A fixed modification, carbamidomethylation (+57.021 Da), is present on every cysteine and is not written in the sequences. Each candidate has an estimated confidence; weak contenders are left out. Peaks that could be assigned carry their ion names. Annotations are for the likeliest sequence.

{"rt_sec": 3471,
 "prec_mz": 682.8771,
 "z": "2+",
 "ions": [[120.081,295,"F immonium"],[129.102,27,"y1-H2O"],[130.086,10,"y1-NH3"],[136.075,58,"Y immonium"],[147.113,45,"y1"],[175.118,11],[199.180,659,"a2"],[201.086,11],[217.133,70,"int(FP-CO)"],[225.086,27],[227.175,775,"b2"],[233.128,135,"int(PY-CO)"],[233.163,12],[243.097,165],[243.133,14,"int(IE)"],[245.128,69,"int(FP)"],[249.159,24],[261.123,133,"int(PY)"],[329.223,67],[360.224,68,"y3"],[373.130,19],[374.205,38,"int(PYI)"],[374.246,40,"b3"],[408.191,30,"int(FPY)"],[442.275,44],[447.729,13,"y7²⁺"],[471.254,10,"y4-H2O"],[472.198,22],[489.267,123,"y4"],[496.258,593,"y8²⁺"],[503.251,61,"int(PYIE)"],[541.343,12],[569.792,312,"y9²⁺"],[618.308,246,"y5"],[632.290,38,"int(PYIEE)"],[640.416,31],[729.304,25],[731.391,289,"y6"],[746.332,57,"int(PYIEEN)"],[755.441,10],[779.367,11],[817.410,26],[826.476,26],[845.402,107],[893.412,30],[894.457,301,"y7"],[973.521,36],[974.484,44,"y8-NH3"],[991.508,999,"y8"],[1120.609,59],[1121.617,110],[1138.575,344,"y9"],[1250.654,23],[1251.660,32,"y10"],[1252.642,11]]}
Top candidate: ILFPYIEENVK
Probability correct: 99%
Molecular formula: C66H101N13O18
Cleavages seen: 9 of 10
Protein match: Enolase-phosphatase E1 (ENOPH1, Q9UHY7)
Precursor neutral mass: 1363.740 Da

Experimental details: The specimen is from Homo sapiens. The data were collected using HCD fragmentation.